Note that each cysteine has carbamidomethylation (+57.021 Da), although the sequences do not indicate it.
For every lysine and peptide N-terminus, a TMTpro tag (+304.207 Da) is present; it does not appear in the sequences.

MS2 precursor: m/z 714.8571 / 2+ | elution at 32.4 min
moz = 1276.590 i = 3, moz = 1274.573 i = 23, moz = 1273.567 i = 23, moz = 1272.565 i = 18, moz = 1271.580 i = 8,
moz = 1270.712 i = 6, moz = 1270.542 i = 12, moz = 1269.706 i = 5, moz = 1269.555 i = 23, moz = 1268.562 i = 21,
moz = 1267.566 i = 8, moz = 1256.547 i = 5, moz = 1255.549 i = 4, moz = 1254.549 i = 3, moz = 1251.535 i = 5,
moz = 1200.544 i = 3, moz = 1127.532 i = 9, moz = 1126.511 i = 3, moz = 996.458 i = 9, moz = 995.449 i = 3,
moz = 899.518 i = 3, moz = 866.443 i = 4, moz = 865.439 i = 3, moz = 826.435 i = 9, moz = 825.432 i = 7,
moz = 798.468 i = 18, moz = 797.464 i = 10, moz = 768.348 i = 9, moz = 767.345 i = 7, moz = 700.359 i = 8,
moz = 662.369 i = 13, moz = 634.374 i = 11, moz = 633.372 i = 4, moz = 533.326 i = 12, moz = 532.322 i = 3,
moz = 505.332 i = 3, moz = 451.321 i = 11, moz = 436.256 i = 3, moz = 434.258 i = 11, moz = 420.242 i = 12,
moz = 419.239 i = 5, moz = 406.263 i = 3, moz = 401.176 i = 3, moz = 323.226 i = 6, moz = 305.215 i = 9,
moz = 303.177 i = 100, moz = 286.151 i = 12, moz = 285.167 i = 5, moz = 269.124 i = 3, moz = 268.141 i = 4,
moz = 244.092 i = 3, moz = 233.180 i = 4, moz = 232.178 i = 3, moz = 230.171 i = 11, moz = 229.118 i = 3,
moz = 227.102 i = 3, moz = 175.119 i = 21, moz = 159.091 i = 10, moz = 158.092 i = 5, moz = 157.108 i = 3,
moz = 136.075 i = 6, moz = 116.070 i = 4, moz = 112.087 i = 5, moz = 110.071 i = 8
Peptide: EVEYWDQR
Conf.: confident, 99%
Modified residues: only the fixed ones | Formula: C58[13C]7H94N14[15N]2O20 | Calculated monoisotopic mass: 1427.7006 Da | Mass error: -0.7 ppm | Backbone bonds with an ion: 6 of 7 | Observed mass: 1427.700 Da
Labelled peaks: 112.087 [immonium R-17], 136.075 [immonium Y], 157.108 [y1-18], 158.092 [y1-17], 159.091 [immonium W], 175.119 [y1], 285.167 [y2-18], 286.151 [y2-17], 303.177 [y2], 305.215 [whole tag], 401.176 [y3-17], 406.263 [a1], 434.258 [b1], 505.332 [a2], 533.326 [b2], 634.374 [a3], 662.369 [b3], 767.345 [y5], 825.432 [b4], 995.449 [y7]

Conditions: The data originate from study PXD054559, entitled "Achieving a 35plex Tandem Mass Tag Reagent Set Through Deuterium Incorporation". The sample analysed here came from Homo sapiens. Sample details: material: cells. Proteins were cut into peptides with trypsin. Fragmentation | HCD.